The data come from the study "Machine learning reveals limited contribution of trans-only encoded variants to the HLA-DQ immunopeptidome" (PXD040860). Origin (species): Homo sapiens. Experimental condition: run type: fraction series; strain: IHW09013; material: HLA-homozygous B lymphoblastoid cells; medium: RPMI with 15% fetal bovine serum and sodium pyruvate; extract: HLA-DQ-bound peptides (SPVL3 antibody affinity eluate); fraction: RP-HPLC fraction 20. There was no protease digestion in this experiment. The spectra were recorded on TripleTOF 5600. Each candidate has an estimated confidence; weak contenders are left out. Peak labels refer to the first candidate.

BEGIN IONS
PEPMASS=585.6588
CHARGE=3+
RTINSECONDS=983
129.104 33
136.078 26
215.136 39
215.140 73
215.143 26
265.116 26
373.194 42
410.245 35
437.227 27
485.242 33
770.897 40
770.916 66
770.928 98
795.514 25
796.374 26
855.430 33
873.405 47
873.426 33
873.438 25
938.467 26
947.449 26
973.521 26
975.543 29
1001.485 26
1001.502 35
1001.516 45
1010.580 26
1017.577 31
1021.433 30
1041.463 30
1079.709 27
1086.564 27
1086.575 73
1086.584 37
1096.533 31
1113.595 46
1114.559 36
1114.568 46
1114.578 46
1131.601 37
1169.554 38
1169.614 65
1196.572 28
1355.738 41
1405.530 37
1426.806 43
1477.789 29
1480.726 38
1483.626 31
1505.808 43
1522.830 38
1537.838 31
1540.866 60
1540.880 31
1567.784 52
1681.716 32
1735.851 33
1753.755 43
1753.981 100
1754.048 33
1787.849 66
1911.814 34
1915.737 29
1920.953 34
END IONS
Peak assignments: 1086.575 = a10; 215.140 = y2; 770.916 = b14 2+; 1540.866 = b14; 1114.568 = b10; 1426.806 = b13; 373.194 = b6 2+; 1355.738 = b12; 1522.830 = b14-H2O; 873.426 = b8; 855.430 = b8-H2O; 1096.533 = b10-H2O; 437.227 = b8 2+; 1010.580 = y10; 1001.485 = b9
Matches:
* EIRQMSGAQIKIANPV [90%]
PTMs: none
Error: +2.1 ppm
Backbone bonds with an ion: 7 of 15
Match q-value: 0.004
Observed mass: 1753.955 Da
Residues the ladder does not order: E1-S6, G7-A8, K11-I12, P15-V16